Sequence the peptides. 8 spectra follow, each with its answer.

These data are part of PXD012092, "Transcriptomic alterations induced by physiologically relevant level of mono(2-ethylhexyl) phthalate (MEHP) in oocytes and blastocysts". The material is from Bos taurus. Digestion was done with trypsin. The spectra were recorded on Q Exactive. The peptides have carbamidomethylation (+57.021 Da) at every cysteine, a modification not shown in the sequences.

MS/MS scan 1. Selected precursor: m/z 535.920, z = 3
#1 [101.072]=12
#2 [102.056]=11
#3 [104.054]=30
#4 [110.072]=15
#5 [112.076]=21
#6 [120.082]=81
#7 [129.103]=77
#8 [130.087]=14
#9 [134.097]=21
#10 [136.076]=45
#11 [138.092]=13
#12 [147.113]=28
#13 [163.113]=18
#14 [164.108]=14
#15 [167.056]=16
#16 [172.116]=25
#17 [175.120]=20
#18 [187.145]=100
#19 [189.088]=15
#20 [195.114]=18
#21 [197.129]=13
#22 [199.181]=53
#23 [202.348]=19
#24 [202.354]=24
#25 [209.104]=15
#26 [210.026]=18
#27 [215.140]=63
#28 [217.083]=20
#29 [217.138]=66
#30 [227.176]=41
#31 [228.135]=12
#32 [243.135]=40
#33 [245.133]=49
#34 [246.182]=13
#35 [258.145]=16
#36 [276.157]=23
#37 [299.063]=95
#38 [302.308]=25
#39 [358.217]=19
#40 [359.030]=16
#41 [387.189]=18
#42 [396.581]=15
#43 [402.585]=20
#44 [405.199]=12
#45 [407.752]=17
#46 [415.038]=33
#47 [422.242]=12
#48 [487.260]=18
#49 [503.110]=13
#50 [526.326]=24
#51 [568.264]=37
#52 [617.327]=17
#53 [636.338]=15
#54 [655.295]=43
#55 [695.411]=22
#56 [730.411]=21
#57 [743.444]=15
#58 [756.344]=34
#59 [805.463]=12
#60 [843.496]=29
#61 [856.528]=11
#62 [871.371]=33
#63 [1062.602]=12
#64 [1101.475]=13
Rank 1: MLLEFTDTSYEEK [0.99]
Mods: none | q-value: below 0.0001 | Measured neutral mass: 1604.738 Da
Interpreted peaks:
  147.11 y1
  276.16 y2
  405.20 y3
  568.26 y4
  655.30 y5
  756.34 y6
  871.37 y7
  245.13 b2
  358.22 b3
  487.26 b4
  129.10 y1-H2O
  130.09 y1-NH3
  258.15 y2-H2O
  387.19 y3-H2O
  1101.48 y9-H2O
  217.14 a2
  102.06 imm. E
  104.05 imm. M
  120.08 imm. F
  136.08 imm. Y

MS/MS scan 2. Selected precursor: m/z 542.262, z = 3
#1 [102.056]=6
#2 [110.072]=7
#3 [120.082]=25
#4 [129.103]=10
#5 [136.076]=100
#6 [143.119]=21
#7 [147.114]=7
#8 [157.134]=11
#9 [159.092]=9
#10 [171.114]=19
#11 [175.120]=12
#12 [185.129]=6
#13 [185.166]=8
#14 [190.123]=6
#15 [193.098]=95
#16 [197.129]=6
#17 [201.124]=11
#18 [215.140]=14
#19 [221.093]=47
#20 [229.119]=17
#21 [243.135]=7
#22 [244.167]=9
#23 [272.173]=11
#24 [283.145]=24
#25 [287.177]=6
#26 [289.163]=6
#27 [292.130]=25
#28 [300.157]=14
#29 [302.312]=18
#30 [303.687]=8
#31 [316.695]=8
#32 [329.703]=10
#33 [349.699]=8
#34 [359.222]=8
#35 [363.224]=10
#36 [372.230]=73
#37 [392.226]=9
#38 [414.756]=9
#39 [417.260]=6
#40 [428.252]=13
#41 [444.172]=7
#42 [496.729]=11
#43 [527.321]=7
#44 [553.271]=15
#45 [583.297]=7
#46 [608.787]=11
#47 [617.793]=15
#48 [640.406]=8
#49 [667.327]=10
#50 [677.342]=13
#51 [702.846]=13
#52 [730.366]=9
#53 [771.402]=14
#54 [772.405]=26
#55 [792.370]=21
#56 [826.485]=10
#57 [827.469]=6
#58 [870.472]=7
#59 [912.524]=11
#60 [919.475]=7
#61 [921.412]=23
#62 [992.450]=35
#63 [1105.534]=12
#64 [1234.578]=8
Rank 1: GYAVELAEDMEKNR [0.99]
Mods: none | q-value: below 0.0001 | Measured neutral mass: 1623.764 Da
Interpreted peaks:
  175.12 y1
  289.16 y2
  417.26 y3
  677.34 y5
  792.37 y6
  921.41 y7
  992.45 y8
  496.73 y8++
  1105.53 y9
  553.27 y9++
  1234.58 y10
  617.79 y10++
  667.33 y11++
  702.85 y12++
  221.09 b2
  292.13 b3
  608.79 y10-H2O++
  193.10 a2
  143.12 internal AV-CO
  157.13 internal LA-CO
  171.11 internal AV
  185.13 internal LA
  201.12 internal VE-CO
  215.14 internal EL-CO
  229.12 internal VE
  243.14 internal EL
  300.16 internal AVE
  102.06 imm. E
  136.08 imm. Y

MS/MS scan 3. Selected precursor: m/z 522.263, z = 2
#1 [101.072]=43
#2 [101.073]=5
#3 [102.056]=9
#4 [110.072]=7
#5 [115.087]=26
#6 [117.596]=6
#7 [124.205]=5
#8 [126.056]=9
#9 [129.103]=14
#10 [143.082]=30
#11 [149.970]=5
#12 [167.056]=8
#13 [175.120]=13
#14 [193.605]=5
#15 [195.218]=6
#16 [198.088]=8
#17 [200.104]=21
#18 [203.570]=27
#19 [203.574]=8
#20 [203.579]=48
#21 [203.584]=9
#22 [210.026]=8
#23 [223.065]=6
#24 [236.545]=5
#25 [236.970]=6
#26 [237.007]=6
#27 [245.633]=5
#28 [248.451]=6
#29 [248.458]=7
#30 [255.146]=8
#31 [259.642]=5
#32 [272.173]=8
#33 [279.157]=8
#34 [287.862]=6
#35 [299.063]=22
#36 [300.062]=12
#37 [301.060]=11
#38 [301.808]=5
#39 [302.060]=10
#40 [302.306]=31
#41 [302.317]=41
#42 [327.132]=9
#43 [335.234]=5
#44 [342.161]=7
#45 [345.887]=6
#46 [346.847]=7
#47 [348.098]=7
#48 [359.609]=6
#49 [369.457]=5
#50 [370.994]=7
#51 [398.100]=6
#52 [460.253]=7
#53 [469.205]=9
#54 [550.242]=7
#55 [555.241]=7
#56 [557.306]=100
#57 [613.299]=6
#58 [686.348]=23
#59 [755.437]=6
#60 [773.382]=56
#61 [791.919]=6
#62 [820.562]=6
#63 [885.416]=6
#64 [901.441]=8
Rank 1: AAQSEPSTPR [0.99]
Mods: none | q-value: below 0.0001 | Measured neutral mass: 1042.511 Da
Interpreted peaks:
  175.12 y1
  272.17 y2
  460.25 y4
  557.31 y5
  279.16 y5++
  686.35 y6
  773.38 y7
  901.44 y8
  143.08 b2
  255.15 y2-NH3
  469.21 b5-H2O
  115.09 a2
  101.07 imm. Q
  102.06 imm. E

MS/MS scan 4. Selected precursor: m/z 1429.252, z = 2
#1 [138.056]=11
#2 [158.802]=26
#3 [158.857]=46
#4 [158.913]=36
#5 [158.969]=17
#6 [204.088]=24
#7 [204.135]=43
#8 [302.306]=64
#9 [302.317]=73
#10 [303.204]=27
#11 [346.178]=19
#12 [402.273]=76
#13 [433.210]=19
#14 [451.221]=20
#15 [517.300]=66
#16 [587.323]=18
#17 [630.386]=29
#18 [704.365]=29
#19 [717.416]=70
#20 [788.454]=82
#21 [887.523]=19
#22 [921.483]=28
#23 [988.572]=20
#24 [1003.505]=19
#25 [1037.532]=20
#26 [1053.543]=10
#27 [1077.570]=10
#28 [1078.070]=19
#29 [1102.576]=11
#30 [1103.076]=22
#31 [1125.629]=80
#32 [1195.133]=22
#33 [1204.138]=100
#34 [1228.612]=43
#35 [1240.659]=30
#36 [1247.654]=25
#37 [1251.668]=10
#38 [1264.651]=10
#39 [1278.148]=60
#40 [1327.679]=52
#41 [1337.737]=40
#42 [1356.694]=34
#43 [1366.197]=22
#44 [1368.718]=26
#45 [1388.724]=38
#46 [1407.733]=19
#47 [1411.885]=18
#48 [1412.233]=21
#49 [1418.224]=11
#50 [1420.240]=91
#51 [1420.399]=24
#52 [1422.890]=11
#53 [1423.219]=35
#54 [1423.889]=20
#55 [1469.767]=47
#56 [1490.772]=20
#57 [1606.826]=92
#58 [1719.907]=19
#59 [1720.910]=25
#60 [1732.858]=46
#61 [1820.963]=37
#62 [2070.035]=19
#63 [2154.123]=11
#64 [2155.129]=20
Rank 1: YSLSPGVGYLTLHTQDHTVASIDVVGK [0.99]
Mods: none | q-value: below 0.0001 | Measured neutral mass: 2856.489 Da
Interpreted peaks:
  204.14 y2
  303.20 y3
  402.27 y4
  517.30 y5
  630.39 y6
  717.42 y7
  788.45 y8
  887.52 y9
  988.57 y10
  1125.63 y11
  1240.66 y12
  1368.72 y13
  1469.77 y14
  1606.83 y15
  1719.91 y16
  1820.96 y17
  2154.12 y20
  1077.57 y20++
  1204.14 y23++
  1247.65 y24++
  451.22 b4
  704.37 b7
  1037.53 b10
  1251.67 b12
  1388.72 b13
  1732.86 b16
  2070.04 b19
  1228.61 b23++
  1278.15 b24++
  1327.68 b25++
  1195.13 y23-H2O++
  346.18 b3-H2O
  433.21 b4-H2O
  1420.24 precursor-H2O++
  587.32 internal PGVGYL
  1078.07 y20++ M+1
  1720.91 y16 M+1
  2155.13 y20 M+1

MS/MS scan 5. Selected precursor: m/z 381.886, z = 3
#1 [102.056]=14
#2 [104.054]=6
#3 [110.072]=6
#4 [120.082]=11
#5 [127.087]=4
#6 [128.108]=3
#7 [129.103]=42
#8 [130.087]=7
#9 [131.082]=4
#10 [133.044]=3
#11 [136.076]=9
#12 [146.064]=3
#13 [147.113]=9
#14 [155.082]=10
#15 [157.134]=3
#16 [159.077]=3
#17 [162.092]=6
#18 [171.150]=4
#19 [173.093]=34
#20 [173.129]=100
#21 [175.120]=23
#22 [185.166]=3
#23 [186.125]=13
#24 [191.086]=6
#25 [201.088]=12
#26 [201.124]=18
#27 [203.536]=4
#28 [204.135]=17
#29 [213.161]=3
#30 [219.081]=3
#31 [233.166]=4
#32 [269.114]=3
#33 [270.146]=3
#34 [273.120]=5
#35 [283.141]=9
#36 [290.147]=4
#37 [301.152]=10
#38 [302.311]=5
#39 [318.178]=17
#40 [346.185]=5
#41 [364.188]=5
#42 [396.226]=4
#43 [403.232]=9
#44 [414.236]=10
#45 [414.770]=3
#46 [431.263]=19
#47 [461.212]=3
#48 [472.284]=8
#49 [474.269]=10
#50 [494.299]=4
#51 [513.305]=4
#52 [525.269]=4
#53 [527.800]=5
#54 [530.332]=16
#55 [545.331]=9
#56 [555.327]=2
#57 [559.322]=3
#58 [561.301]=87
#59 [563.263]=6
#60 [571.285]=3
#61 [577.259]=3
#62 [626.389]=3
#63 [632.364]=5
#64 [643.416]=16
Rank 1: TVVLQGDAGVGK [0.90]
Mods: none | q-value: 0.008 | Measured neutral mass: 1142.636 Da
Interpreted peaks:
  147.11 y1
  204.14 y2
  431.26 y5
  201.12 b2
  129.10 y1-H2O
  130.09 y1-NH3
  186.13 y2-H2O
  414.24 y5-NH3
  173.13 a2

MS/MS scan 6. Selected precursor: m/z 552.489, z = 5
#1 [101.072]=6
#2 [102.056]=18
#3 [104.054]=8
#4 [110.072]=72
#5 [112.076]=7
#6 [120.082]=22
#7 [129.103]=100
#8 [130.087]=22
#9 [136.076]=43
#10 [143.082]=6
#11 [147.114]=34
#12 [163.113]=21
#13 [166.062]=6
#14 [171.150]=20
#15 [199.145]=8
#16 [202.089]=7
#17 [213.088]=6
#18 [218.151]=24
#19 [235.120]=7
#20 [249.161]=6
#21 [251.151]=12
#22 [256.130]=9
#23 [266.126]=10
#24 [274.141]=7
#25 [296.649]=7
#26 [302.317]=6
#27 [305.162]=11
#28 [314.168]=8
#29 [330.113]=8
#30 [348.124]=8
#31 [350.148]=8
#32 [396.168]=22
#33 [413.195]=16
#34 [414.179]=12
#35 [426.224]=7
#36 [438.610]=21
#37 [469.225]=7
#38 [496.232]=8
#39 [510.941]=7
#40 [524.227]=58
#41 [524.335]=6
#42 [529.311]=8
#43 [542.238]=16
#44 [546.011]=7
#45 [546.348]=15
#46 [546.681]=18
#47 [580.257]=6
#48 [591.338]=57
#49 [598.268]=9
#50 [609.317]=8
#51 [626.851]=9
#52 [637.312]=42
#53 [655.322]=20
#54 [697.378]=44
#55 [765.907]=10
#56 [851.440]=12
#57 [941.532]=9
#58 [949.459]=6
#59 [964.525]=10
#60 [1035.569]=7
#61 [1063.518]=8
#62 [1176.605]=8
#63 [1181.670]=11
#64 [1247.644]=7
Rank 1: EFHQLLESMIHPDPAERPSAAALAK [0.90]
Mods: none | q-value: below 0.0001 | Measured neutral mass: 2757.409 Da
Interpreted peaks:
  147.11 y1
  218.15 y2
  1181.67 y12
  591.34 y12++
  697.38 y14++
  765.91 y15++
  510.94 y15+++
  414.18 b3
  542.24 b4
  655.32 b5
  129.10 y1-H2O
  130.09 y1-NH3
  396.17 b3-H2O
  524.23 b4-H2O
  637.31 b5-H2O
  102.06 a1
  143.08 internal AA
  213.09 internal PD
  235.12 internal HP
  251.15 internal IH
  256.13 internal PSA
  266.13 internal HQ
  330.11 internal ESM-H2O
  348.12 internal ESM
  350.15 internal HPD
  413.20 internal FHQ
  469.23 internal SMIH
  101.07 imm. Q
  104.05 imm. M
  110.07 imm. H
  120.08 imm. F

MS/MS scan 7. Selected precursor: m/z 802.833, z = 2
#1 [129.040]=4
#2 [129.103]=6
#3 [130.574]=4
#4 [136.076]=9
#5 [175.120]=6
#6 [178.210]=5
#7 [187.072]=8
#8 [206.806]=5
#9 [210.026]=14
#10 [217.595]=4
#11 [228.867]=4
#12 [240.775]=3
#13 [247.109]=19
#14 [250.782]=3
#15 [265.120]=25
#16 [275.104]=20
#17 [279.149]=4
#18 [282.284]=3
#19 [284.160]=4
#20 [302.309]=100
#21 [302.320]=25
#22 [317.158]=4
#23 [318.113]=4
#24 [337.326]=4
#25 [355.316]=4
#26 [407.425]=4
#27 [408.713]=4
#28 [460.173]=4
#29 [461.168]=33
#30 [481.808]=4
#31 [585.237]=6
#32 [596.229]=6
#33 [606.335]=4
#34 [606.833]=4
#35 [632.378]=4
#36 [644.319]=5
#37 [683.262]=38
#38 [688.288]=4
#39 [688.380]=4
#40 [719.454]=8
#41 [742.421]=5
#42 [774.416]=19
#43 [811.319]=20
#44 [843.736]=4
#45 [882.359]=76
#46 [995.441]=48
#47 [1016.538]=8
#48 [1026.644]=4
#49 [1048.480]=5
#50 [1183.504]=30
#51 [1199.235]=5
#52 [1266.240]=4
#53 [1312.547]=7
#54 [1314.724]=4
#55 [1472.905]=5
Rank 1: EYEGMIAQSCTCR [0.99]
Mods: only the fixed ones | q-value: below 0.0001 | Measured neutral mass: 1603.651 Da
Interpreted peaks:
  175.12 y1
  596.23 y4
  683.26 y5
  811.32 y6
  882.36 y7
  995.44 y8
  1183.50 y10
  1312.55 y11
  275.10 b2-H2O
  461.17 b4-H2O
  265.12 a2
  187.07 internal EG
  318.11 internal EGM
  136.08 imm. Y

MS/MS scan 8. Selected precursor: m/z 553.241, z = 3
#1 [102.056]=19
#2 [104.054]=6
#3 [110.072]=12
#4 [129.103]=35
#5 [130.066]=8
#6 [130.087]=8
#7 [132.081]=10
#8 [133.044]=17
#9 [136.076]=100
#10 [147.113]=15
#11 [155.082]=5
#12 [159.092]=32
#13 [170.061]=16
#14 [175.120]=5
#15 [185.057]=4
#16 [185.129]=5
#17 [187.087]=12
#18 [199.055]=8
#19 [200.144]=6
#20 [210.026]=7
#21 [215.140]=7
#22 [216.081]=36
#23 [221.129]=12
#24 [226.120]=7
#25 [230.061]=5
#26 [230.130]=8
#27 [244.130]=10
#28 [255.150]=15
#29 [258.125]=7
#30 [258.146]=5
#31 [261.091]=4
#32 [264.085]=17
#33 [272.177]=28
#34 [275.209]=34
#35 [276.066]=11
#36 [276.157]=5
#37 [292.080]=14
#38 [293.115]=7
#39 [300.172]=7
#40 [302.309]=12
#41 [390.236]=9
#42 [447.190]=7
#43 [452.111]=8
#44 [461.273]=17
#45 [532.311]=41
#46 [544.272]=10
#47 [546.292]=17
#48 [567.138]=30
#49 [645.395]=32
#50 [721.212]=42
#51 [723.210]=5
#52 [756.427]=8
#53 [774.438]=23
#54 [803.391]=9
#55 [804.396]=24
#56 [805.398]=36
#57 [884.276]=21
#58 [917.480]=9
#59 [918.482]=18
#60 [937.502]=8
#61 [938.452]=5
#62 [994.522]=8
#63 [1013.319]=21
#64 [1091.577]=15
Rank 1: CMCDPGYELAADKK [0.99]
Mods: only the fixed ones | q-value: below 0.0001 | Measured neutral mass: 1656.701 Da
Interpreted peaks:
  147.11 y1
  275.21 y2
  390.24 y3
  461.27 y4
  532.31 y5
  645.40 y6
  774.44 y7
  937.50 y8
  994.52 y9
  1091.58 y10
  546.29 y10++
  292.08 b2
  452.11 b3
  567.14 b4
  721.21 b6
  884.28 b7
  1013.32 b8
  129.10 y1-H2O
  130.09 y1-NH3
  258.15 y5-NH3++
  756.43 y7-H2O
  133.04 a1
  264.09 a2
  155.08 internal PG
  185.13 internal LA
  244.13 internal DK
  276.07 internal CD
  293.12 internal YE
  447.19 internal PGYE
  102.06 imm. E
  104.05 imm. M
  136.08 imm. Y